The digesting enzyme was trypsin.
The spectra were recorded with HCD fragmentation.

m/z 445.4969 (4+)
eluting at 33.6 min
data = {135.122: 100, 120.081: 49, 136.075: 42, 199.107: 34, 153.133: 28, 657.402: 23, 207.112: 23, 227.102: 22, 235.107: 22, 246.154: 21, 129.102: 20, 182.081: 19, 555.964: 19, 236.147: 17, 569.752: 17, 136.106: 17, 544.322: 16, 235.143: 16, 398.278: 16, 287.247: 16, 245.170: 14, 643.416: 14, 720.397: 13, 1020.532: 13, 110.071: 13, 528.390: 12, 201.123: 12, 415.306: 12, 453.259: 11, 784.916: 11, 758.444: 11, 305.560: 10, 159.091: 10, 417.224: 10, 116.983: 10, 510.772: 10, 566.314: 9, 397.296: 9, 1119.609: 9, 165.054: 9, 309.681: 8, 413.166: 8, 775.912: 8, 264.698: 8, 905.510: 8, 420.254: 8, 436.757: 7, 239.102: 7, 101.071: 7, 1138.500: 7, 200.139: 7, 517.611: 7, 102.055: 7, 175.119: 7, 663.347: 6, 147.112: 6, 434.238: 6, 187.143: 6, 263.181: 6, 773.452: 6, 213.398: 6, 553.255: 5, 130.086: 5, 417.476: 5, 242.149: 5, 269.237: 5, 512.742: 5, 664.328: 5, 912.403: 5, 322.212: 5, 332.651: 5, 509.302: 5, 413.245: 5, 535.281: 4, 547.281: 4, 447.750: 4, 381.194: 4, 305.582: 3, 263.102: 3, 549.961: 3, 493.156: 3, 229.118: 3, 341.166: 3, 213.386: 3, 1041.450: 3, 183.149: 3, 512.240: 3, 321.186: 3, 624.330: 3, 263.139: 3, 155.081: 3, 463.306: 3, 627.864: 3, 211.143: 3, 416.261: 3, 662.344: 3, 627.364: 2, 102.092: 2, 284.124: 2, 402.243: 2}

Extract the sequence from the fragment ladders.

Neutral precursor mass: 1777.958 Da, from m/z 445.4969 at charge 4+.

Series: y; read from: C-terminus; start: water plus a proton (19.018):
y1 153.133: +134.115 = K(+6.02)
y2 287.247: +134.114 = K(+6.02)
y3 415.306: +128.059 = Q
y4 528.390: +113.084 = L/I
y5 643.416: +115.026 = D
y6 758.444: +115.028 = D
y7 905.510: +147.066 = F
y8 1020.532: +115.022 = D
y9 1119.609: +99.077 = V
Taking the last y ion from MH+ leaves 659.36 = a gap of unknown composition

That gives <gap 659.36>VDFDDLQK[Label:13C(6)]K[Label:13C(6)]; these steps do not settle the rest. L is written for L/I.

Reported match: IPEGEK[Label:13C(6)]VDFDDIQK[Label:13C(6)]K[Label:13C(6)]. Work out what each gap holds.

659.36: IPEGEK[Label:13C(6)], 659.359 by calculation
Calculated mass 1777.960 Da; observed 1777.958 Da.

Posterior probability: 99%
Fragment matches: 153.133 is y1 | 287.247 is y2 | 415.306 is y3 | 528.390 is y4 | 264.698 is y4++ | 643.416 is y5 | 322.212 is y5++ | 758.444 is y6 | 905.510 is y7 | 453.259 is y7++ | 1020.532 is y8 | 510.772 is y8++ | 1119.609 is y9 | 627.364 is y10++ | 720.397 is y12++ | 784.916 is y13++ | 555.964 is y14+++ | 417.224 is y14++++ | 211.143 is b2 | 135.122 is y1-H2O | 136.106 is y1-NH3 | 269.237 is y2-H2O | 397.296 is y3-H2O | 398.278 is y3-NH3 | 775.912 is y13-H2O++ | 183.149 is a2 | 284.124 is int(PEG) | 321.186 is int(GEK[Label:13C(6)]) | 413.166 is int(PEGE) | 420.254 is int(GEK[Label:13C(6)]V) | 493.156 is int(DFDD) | 547.281 is int(PEGEK[Label:13C(6)]) | 101.071 is imm(Q) | 102.055 is imm(E) | 120.081 is imm(F) | 417.476 is y14++++ iso1 | 627.864 is y10++ iso1